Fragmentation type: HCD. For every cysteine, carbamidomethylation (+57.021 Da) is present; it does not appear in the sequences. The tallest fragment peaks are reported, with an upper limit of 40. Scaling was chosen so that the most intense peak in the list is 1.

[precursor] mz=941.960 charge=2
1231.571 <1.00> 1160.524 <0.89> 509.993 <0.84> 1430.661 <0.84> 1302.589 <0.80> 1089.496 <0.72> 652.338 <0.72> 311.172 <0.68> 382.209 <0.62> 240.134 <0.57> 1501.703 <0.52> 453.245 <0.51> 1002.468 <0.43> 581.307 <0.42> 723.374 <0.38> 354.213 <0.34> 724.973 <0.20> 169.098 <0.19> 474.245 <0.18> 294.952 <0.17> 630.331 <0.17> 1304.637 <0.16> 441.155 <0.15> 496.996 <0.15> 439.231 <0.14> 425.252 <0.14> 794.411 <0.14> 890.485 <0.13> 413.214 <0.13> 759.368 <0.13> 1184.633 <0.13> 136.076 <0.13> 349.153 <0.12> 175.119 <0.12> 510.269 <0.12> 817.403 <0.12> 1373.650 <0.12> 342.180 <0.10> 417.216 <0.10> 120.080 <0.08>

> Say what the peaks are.
175.119  y1 +R
417.216  y5
474.245  y6 +G
630.331  y8 +GV
759.368  y9 +E
1002.468  y12 +GGE
1089.496  y13 +S
1160.524  y14 +A
1231.571  y15 +A
1302.589  y16 +A
1373.650  y17 +A
1430.661  y18 +G
1501.703  y19 +A
169.098  b2 +PA
240.134  b3 +A
311.172  b4 +A
382.209  b5 +A
453.245  b6 +A
510.269  b7 +G
581.307  b8 +A
652.338  b9 +A
723.374  b10 +A
794.411  b11 +A
354.213  a5
425.252  a6

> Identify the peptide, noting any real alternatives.
PAAAAAGAAAASGGEEGVGGAGGR (prob. 99%)

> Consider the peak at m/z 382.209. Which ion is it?
m/z 382.209 is due to b5, that is, the first 5 residues (PAAAA), charge 1+.